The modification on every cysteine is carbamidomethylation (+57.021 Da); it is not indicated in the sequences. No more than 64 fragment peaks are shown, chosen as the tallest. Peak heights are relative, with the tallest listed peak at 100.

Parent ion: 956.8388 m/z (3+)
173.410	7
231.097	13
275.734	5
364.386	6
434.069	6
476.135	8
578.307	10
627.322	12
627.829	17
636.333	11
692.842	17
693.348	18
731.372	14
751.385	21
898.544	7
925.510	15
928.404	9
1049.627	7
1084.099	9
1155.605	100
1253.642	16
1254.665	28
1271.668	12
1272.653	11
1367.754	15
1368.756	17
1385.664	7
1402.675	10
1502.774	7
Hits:
- TGINGLSIADEVTMVIVPDLVTAATRPD - 90%
Mass error: -0.2 ppm
Share of listed intensity explained: 63%
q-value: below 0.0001
Protein match: Phage tail sheath protein (FEAC_28460, A0A0D8FR14)
Organism: Ferrimicrobium acidiphilum
Neutral mass: 2867.495 Da
Annotated peaks:
231.097,y2
578.307,y11(2+)
627.829,y12(2+)
731.372,y7
925.510,y9-18
1155.605,y11
1253.642,b13-18
1254.665,y12
1271.668,b13
1367.754,y13
1368.756,y13+i
1385.664,b14-17
1402.675,b14

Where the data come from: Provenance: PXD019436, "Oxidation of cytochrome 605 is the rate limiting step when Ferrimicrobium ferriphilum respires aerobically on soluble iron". The sample was obtained from Ferrimicrobium acidiphilum DSM 19497. Conditions of this sample: strain: DSM 19497; material: cells. Proteins were digested with trypsin. The instrument in this experiment was Orbitrap Fusion; ions were fragmented by HCD.